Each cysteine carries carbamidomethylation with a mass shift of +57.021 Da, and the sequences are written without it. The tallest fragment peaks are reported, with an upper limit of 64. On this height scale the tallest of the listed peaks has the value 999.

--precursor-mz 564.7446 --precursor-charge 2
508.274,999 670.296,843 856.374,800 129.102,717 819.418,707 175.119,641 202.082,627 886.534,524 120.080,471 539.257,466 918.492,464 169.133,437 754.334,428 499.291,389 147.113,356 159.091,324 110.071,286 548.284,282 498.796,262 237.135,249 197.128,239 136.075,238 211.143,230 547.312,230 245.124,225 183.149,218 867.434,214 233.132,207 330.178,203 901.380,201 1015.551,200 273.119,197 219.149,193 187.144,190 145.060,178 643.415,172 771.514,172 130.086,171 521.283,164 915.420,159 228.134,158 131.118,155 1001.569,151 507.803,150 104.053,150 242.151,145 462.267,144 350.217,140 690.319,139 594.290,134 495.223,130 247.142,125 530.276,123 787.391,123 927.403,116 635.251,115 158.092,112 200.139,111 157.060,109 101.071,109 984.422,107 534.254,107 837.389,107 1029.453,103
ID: SGGAWMSNYR
Conf.: 99%
Formula: C48H69N15O15S
Calculated monoisotopic mass: 1127.4818 Da
Cleavages seen: 6 of 9
Neutral mass: 1127.475 Da
Residues the ladder does not order: S1-G2, S7-Y9
Ion assignments: {"imm(M)": 104.053, "imm(Y)": 136.075, "b2": 145.060, "y1-NH3": 158.092, "imm(W)": 159.091, "y1": 175.119, "b3": 202.082, "a4": 245.124, "b4": 273.119, "y4": 539.257, "y5": 670.296, "y6": 856.374, "y7": 927.403}

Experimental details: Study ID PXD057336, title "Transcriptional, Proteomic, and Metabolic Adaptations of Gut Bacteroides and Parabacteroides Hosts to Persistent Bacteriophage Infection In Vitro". The digestion used trypsin. The spectra come from Orbitrap Exploris 480, and fragmentation was by HCD.